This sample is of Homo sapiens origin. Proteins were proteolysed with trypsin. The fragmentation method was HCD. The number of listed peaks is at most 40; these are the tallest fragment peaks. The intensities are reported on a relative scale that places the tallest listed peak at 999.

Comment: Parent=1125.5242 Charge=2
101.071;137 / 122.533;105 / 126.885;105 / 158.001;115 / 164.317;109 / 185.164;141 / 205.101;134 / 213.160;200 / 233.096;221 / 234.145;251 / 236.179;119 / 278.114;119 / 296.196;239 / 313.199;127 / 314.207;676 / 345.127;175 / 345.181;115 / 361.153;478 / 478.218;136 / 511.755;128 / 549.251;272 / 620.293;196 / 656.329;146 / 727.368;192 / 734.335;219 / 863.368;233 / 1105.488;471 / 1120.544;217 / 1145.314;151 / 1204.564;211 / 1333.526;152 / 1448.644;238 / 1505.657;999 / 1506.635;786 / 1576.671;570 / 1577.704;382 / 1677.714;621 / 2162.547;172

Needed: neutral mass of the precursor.
2249.034 Da; that is (m/z − 1.00728) times 2.

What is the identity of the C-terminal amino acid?
Lysine, written K.

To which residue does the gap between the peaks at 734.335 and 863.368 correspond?
Gap of 129.033 observed, consistent with residue mass 129.043 for glutamate (E).

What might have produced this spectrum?
LVTMQTAGN[+0.9840]EVELENAADESK, 99%

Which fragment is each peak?
234.15 y2; 478.22 y4; 549.25 y5; 620.29 y6; 734.34 y7; 863.37 y8; 1105.49 y10; 1204.56 y11; 1448.64 y13; 1505.66 y14; 1576.67 y15; 1677.71 y16; 213.16 b2; 314.21 b3; 345.18 y3-H2O; 296.20 b3-H2O; 727.37 b7-H2O; 185.16 a2; 205.10 internal-TM-CO; 233.10 internal-TM; 361.15 internal-TMQ; 101.07 imm Q